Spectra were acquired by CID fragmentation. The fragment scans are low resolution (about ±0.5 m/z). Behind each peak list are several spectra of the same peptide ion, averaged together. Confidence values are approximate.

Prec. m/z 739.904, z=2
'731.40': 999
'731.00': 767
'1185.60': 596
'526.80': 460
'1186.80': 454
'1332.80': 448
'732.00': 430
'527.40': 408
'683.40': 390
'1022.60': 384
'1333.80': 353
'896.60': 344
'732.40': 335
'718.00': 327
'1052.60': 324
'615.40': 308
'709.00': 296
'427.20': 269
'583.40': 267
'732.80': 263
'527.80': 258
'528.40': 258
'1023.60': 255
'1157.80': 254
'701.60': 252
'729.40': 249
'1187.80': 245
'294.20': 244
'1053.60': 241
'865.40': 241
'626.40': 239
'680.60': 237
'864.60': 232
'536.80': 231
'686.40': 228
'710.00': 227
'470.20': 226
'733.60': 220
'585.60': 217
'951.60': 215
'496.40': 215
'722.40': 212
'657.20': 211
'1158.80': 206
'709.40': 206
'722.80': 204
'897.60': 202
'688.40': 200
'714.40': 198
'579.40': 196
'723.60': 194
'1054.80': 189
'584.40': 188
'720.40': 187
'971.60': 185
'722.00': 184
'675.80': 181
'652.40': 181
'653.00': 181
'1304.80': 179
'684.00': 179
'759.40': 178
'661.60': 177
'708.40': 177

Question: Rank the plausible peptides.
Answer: LPTDRPLASAYFK [99%]

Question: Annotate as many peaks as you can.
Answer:
- 731.00: prec-H2O^2
- 1185.60: b11
- 526.80: y9^2
- 1332.80: b12
- 683.40: y12^2
- 1022.60: b10
- 1333.80: b12 13C
- 896.60: y8
- 1052.60: y9
- 615.40: y5
- 427.20: b4
- 583.40: b5
- 1023.60: b10 13C
- 294.20: y2 or b3-H2O
- 1053.60: y9 13C
- 680.60: b6
- 864.60: b8
- 686.40: y6
- 951.60: b9
- 897.60: y8 13C

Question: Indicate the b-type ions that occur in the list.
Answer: b4, b5, b6, b8, b9, b10, b11 and b12.

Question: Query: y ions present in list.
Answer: y5, y6, y8, y9 and y12.